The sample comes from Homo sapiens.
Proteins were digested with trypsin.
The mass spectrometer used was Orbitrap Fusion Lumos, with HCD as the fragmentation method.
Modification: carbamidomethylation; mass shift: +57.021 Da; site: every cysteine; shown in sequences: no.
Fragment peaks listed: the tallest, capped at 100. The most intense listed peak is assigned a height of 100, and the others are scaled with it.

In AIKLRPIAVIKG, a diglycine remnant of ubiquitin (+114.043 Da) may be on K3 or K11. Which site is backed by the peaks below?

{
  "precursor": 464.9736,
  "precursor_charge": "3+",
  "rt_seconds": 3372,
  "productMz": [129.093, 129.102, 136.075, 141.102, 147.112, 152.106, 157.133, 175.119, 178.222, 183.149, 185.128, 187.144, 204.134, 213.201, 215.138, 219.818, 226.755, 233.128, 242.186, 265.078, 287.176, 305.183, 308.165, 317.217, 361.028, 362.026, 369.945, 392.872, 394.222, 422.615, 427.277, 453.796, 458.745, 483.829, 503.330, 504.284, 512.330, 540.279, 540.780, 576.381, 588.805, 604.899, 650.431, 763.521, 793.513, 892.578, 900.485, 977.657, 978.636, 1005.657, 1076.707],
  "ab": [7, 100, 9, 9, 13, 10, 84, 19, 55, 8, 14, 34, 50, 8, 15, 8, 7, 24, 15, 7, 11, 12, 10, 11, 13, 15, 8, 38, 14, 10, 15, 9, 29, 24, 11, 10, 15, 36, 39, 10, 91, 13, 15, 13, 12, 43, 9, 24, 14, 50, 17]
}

The modification is placed on K3, which gives AIK(gg)LRPIAVIKG. Compatible with y2 at 204.134, y9^2+ at 483.829 and b9 at 1076.707: K3. Not compatible: K11.

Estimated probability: 0.98
Assigned peaks: a2 = 157.13 | y2 = 204.13 | y9^2+ = 483.83 | b9 = 1076.71 | b11-H2O^2+ = 650.43 | y8^2+ = 427.28 | internal-K(gg)LR = 512.33 | b2 = 185.13 | y10^2+ = 604.90 | b6 = 793.51 | y3 = 317.22 | b7^2+ = 453.80